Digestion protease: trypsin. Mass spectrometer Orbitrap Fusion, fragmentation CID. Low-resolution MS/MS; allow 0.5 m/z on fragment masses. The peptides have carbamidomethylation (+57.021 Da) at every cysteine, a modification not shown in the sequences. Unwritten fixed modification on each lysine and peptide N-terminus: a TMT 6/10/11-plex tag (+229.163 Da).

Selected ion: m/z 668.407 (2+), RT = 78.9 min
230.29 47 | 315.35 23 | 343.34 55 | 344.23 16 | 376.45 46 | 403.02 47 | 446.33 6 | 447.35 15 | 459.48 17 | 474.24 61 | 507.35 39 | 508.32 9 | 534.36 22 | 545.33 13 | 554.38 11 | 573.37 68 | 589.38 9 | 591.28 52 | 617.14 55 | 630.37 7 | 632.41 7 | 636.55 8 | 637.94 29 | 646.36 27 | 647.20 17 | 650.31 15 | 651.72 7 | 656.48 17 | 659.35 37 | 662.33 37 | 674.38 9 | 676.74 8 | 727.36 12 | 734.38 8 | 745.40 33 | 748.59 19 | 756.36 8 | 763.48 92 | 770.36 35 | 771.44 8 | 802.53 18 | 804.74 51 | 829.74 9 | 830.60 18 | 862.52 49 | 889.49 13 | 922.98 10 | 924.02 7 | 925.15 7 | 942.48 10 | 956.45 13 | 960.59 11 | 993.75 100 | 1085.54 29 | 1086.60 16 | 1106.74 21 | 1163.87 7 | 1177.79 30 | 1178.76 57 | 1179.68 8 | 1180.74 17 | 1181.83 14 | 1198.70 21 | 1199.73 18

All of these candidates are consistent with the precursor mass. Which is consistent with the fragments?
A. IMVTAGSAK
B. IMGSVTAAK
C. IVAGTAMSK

Answer: A

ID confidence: almost certain, 99%
What each peak is:
mz,ion
993.75,y8
763.48,y6
573.37,b3
474.24,b2
343.34,b1
591.28,y4
862.52,y7
376.45,y1
659.35,precursor-H2O²⁺
662.33,y5
745.40,b5
315.35,a1
534.36,y3
802.53,b6
656.48,b4-H2O
447.35,y2
545.33,a3
889.49,b7
727.36,b5-H2O
960.59,b8
942.48,b8-H2O
674.38,b4
446.33,a2